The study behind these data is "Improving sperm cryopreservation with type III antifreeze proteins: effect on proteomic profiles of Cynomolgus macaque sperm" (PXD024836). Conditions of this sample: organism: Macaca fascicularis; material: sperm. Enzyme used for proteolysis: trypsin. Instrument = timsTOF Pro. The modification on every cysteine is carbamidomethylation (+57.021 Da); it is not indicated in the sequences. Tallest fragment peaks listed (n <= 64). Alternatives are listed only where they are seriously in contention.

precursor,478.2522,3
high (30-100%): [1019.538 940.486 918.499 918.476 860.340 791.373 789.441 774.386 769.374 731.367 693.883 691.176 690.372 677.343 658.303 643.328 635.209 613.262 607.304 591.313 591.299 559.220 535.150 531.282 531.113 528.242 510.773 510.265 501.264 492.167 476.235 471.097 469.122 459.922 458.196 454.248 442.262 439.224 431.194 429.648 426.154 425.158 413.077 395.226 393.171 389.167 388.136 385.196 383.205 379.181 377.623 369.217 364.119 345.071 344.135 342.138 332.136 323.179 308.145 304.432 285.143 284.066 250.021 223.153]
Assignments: y4 (454.248), y5 (591.313), y7 (789.441), y6 (690.372), y7++ (395.226), y9 (1019.538), y9++ (510.265), y9-H2O++ (501.264), y8 (918.499)
Match: ALQTTEVVHAHAR
Confidence in the match: almost certain, 99%
PTMs: none; Molecular formula: C61H101N21O19; Precursor error: -16.4 ppm; Intensity explained: 18%; Backbone bonds with an ion: 6 of 12; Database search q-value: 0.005; Precursor neutral mass: 1431.735 Da